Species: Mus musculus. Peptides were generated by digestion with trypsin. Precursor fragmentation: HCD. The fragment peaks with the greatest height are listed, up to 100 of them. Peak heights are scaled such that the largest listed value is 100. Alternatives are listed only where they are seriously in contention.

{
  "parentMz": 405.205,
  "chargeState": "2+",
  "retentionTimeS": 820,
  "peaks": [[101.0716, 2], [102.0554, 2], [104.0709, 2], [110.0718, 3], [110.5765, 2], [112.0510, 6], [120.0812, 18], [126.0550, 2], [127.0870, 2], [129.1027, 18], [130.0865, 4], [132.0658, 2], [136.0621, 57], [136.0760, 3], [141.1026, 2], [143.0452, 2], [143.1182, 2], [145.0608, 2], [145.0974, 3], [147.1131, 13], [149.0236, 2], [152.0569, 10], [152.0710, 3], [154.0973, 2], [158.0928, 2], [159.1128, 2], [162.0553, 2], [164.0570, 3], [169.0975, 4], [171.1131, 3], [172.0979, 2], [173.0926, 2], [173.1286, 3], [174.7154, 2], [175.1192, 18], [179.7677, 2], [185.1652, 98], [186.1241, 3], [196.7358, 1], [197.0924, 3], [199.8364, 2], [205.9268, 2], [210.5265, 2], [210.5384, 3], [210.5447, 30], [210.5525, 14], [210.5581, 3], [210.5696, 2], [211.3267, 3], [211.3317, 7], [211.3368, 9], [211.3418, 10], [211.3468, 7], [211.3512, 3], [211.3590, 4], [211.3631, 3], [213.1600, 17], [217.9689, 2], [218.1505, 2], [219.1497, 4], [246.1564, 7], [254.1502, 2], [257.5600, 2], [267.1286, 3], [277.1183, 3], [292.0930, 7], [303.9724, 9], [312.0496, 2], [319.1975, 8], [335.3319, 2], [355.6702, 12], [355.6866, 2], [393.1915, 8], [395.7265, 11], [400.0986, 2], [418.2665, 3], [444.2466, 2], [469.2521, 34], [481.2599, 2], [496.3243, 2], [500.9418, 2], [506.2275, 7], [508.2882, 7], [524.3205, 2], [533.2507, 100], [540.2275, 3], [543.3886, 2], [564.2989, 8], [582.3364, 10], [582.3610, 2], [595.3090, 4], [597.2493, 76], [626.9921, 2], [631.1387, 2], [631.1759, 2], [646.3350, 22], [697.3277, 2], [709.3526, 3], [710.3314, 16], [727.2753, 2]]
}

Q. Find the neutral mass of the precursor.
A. 808.395 Da, found by subtracting 1.00728 from the m/z and multiplying the difference by 2.

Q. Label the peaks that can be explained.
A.
mz,ion
533.2507,y5-CH4SO
185.1652,a2
597.2493,y5
646.3350,y6-CH4SO
175.1192,y1
213.1600,b2
710.3314,y6
355.6702,y6 2+
393.1915,y3
246.1564,y2
540.2275,y4
158.0928,y1-NH3

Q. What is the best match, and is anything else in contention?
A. VLGM[+15.9949]M[+15.9949]AR, probability 99%

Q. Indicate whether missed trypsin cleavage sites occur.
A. None were missed.